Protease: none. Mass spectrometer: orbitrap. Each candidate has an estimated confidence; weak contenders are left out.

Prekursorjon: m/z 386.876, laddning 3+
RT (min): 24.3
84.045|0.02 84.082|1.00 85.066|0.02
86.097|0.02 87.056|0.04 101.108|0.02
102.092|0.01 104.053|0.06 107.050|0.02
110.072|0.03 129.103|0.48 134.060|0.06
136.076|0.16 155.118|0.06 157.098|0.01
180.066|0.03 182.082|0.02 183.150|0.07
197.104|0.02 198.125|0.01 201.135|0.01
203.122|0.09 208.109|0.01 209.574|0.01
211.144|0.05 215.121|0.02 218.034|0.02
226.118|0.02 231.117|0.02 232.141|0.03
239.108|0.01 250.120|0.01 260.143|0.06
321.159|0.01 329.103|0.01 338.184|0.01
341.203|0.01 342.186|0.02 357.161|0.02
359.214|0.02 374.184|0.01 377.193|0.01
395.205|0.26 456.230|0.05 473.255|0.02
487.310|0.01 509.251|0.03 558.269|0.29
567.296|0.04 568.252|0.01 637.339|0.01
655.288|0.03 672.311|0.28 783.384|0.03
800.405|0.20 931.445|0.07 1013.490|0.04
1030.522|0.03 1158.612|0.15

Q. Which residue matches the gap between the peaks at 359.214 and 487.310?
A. The separation is 128.096, consistent with lysine (K) at residue mass 128.095.

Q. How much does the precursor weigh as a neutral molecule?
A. 1157.606 Da [(m/z − 1.00728) × 3].

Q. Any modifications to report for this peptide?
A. No modifications to list.

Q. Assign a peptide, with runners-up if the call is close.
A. KVMKNYGRY
Assignment confidence: 99%

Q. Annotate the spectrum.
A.
- imm(K-NH3), 84.082
- y4, 558.269
- y5, 672.311
- y3, 395.205
- y6, 800.405
- imm(Y), 136.076
- parent, 1158.612
- y7, 931.445
- imm(M), 104.053
- b2-NH3, 211.144
- y8-NH3, 1013.490
- imm(N), 87.056
- y8, 1030.522
- y6-NH3, 783.384
- y5-NH3, 655.288
- int(VMKN), 473.255
- y1, 182.082
- a1, 101.108
- b3, 359.214
- b3-NH3, 342.186
- y2-NH3, 321.159
- y2, 338.184
- b4, 487.310
- int(MKN), 374.184
- b3-H2O, 341.203
- y3-H2O, 377.193

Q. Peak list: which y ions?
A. y1, y2, y3, y4, y5, y6, y7 and y8.